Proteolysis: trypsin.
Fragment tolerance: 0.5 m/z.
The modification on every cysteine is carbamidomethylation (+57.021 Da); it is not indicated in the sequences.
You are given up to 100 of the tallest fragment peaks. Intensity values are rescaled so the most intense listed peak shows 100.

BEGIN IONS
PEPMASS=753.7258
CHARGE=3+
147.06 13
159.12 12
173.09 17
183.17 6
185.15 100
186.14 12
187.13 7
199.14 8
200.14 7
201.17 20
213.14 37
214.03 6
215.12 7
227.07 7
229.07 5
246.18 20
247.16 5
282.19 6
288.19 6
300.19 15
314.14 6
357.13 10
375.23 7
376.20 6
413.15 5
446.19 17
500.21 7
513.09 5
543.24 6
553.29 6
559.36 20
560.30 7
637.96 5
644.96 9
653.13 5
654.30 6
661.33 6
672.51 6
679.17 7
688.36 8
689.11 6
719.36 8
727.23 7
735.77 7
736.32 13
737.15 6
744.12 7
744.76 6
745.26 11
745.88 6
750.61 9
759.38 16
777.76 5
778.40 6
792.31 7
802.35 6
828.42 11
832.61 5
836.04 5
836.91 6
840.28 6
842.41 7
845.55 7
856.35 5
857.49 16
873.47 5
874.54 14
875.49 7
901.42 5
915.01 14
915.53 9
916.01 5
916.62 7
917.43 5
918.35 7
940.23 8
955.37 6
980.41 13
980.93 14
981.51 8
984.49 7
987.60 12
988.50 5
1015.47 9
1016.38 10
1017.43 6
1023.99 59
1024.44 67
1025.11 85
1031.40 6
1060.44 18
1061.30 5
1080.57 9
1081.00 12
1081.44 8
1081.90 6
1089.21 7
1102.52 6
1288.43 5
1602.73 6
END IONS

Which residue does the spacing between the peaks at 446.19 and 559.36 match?
The spacing comes out at 113.17. That corresponds to leucine or isoleucine (L/I), residue mass 113.08.

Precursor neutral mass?
Taking the proton mass 1.00728 off the m/z and then multiplying by 3 gives 2258.156 Da.

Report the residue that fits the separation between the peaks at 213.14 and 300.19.
Between the peaks lies a gap of 87.05, matching serine (S), for which the residue mass is 87.03.

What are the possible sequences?
VLSMDNNRNLDLDSIIAEVK [99%]

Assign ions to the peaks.
- y1, 147.06
- a2, 185.15
- b2, 213.14
- y2, 246.18
- b3-H2O, 282.19
- b3, 300.19
- y3-H2O, 357.13
- y3, 375.23
- y4, 446.19
- y5, 559.36
- y5 isotope, 560.30
- y6, 672.51
- b13++, 750.61
- y7, 759.38
- y15++ or y8-NH3, 857.49
- y8, 874.54
- y8 isotope, 875.49
- y16++, 915.01
- y17++, 980.93
- y9, 987.60
- y9 isotope, 988.50
- y18-NH3++ or y18-H2O++, 1015.47
- y18++, 1024.44
- y19++, 1081.00
- y10, 1102.52

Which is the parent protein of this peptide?
Keratin, type II cytoskeletal 75 (KRT75, O95678), residues 305 to 324; it is shared, with other genes numbering 5.

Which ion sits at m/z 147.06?
The ion y1 accounts for m/z 147.06: the last residue (K), charge 1+.

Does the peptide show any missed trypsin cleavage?
1 in total, after R8.

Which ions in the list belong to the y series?
y1, y2, y3, y4, y5, y6, y7, y8, y9, y10, y16, y17, y18 and y19.